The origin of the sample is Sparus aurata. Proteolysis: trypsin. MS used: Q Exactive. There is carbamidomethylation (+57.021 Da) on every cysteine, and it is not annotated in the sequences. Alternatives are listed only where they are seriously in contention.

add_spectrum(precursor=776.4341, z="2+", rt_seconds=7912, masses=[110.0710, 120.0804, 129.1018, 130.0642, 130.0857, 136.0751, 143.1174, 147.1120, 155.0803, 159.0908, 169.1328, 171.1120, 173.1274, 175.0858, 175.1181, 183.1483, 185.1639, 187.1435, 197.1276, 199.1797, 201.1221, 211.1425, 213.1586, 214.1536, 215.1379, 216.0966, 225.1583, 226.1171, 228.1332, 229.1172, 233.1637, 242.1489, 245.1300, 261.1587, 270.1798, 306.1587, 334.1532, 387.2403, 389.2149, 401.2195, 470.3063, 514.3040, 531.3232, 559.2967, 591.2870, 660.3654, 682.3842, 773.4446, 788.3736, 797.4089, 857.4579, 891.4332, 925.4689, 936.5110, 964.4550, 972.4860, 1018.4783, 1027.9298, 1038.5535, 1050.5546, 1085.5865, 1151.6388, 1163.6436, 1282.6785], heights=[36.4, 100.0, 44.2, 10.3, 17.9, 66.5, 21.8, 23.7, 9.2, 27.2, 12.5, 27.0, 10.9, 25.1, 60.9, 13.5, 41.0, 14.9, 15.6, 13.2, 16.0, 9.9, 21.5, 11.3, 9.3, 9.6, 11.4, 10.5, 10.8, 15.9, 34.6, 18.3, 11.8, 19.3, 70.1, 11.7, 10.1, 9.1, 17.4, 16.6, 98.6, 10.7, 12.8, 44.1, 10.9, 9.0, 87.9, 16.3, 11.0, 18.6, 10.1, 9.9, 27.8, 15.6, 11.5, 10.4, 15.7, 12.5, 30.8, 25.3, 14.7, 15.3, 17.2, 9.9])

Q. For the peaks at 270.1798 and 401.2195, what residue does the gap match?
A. The interval measures 131.0397 and matches methionine (M), residue mass 131.0405.

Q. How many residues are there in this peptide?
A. 14 residues long.

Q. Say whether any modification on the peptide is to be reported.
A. No reportable modification.

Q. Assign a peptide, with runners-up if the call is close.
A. GLVMLLQDPDPVVR (firm, 99%)

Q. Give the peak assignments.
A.
143.12 a2+
171.11 b2+
175.12 y1+
270.18 b3+
401.22 b4+
470.31 y4+
514.30 b5+
682.38 y6+
797.41 y7+
925.47 y8+
1038.55 y9+
1151.64 y10+
1282.68 y11+

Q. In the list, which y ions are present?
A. y1, y4, y6, y7, y8, y9, y10 and y11.

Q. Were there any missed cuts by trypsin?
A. No.